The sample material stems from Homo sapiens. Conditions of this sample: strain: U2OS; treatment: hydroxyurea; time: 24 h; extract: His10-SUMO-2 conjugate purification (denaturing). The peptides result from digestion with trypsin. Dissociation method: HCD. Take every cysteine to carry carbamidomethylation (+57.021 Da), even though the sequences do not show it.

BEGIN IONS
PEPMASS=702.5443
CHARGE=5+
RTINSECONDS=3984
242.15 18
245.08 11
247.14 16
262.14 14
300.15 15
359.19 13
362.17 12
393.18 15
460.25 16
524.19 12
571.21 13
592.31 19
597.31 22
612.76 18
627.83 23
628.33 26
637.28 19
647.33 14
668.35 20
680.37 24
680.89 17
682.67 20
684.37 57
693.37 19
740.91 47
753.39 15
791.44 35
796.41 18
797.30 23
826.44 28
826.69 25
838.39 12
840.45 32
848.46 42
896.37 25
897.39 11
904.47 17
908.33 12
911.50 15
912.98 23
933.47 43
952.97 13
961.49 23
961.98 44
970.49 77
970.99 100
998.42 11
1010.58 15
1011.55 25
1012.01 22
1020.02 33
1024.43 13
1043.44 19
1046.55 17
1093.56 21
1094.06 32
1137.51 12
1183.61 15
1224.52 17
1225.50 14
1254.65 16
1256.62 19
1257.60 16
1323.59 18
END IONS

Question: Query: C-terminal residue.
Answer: Lysine, K.

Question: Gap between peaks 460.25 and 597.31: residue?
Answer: The observed gap, 137.06, agrees with the residue mass of histidine (H), 137.06.

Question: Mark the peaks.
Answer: 242.15 is int. LQ; 245.08 is int. DE; 247.14 is int. VF; 300.15 is b(3); 362.17 is int. FVD; 460.25 is y(4); 524.19 is int. HCPE; 571.21 is int. CIHC; 592.31 is y(10)++; 597.31 is y(5); 612.76 is b(10)++; 627.83 is y(11)++; 628.33 is y(11)++ isotope; 647.33 is y(17)+++; 668.35 is y(6); 684.37 is y(12)++; 740.91 is y(13)++; 791.44 is y(14)++; 796.41 is y(7); 838.39 is b(7); 848.46 is y(15)++; 904.47 is y(16)-NH3++; 912.98 is y(16)++; 933.47 is y(8); 961.49 is y(17)-H2O++; 961.98 is y(17)-NH3++; 970.49 is y(17)++; 970.99 is y(17)++ isotope; 998.42 is b(8); 1020.02 is y(18)++; 1046.55 is y(9); 1093.56 is y(19)++; 1094.06 is y(19)++ isotope; 1183.61 is y(10); 1224.52 is b(10); 1254.65 is y(11); 1323.59 is b(11)

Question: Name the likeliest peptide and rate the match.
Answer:
* ADLQCIHCPEVFVDENTLLAHIHQAHANQK: 0.99

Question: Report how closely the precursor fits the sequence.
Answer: The theoretical m/z is 702.5428, which gives an error of +2.1 ppm.